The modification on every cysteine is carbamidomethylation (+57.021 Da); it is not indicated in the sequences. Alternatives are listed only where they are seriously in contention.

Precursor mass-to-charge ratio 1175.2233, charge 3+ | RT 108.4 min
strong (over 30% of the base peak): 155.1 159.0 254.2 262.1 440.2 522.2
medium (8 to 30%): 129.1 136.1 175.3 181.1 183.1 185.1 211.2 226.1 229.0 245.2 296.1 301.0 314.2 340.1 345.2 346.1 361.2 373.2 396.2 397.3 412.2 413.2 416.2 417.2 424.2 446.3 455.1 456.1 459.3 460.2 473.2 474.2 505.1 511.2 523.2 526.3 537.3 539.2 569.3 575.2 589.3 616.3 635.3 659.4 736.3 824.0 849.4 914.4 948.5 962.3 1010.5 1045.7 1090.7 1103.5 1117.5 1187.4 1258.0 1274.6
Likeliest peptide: NM(ox)PESPEIFEQAM(ox)NNLPGAFSPQLLFLDADR [good]
Formula: C155H235N39O51S2
Theoretical neutral mass: 3522.6436 Da
Bond coverage: 14 of 30
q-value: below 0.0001
Neutral mass: 3522.648 Da
Order not fixed by the main ion series: N1-M2, P3-S5, P6-I8, F9-Q11, A12-L16, P17-F20, L27-D28, A29-D30
Ions assigned: 175.3 -> y1, 181.1 -> y3++, 262.1 -> b2, 361.2 -> y3, 575.2 -> b5, 589.3 -> y5, 736.3 -> y6, 824.0 -> y15++, 849.4 -> y7, 914.4 -> b8, 962.3 -> y8, 1090.7 -> y9, 1103.5 -> y20++, 1187.4 -> y10, 1274.6 -> y11

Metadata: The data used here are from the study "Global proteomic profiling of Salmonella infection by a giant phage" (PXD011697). Sample species: Salmonella phage SPN3US. Experimental condition: material: cells; medium: M9CA medium with glucose. Peptides were produced with trypsin as the protease. Which instrument? Orbitrap Fusion Lumos. Fragment masses are of low resolution, good to about 0.5 m/z.